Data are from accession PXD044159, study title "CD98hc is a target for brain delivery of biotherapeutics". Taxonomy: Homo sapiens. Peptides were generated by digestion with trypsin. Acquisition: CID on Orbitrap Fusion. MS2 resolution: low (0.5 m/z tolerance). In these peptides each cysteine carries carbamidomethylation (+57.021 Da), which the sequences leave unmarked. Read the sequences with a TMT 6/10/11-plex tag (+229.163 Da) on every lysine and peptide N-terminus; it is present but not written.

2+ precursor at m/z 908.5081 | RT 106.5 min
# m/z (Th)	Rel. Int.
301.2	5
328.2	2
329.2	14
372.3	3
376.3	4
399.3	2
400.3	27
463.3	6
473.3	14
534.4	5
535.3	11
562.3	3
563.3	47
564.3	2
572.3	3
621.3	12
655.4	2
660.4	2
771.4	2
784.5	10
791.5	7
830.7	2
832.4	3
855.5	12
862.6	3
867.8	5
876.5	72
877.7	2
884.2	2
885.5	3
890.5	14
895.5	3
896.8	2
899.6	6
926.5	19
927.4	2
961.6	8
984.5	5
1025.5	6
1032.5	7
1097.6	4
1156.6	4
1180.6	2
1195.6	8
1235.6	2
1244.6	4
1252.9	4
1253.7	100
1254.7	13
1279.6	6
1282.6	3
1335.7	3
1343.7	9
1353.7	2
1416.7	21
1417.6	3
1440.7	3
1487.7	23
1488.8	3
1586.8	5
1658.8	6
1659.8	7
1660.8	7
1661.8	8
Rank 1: VAYPMVAAYSASK
Reliability: 99%
Modified residues: only the fixed ones; Formula: C78[13C]8H136N16[15N]2O22S; Theoretical neutral mass: 1815.0006 Da; Explained intensity: 69%; Cleavages seen: 12 of 12; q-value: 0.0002; From protein: 11-beta-hydroxysteroid dehydrogenase 1 (HSD11B1, P28845); Residues: 175-187; Organism: Homo sapiens
Labelled peaks:
376.3 → y1
463.3 → y2
534.4 → y3
621.3 → y4
784.5 → y5
855.5 → y6
926.5 → y7
1025.5 → y8
1156.6 → y9
1253.7 → y10
1416.7 → y11
1487.7 → y12
329.2 → b1
400.3 → b2
563.3 → b3
660.4 → b4
791.5 → b5
890.5 → b6
961.6 → b7
1032.5 → b8
1195.6 → b9
1282.6 → b10
1353.7 → b11
1440.7 → b12
1235.6 → y10-H2O
1335.7 → b11-H2O
301.2 → a1
372.3 → a2
535.3 → a3
862.6 → a6
899.6 → precursor-H2O^2
564.3 → b3 iso1
927.4 → y7 iso1
1254.7 → y10 iso1
1417.6 → y11 iso1
1488.8 → y12 iso1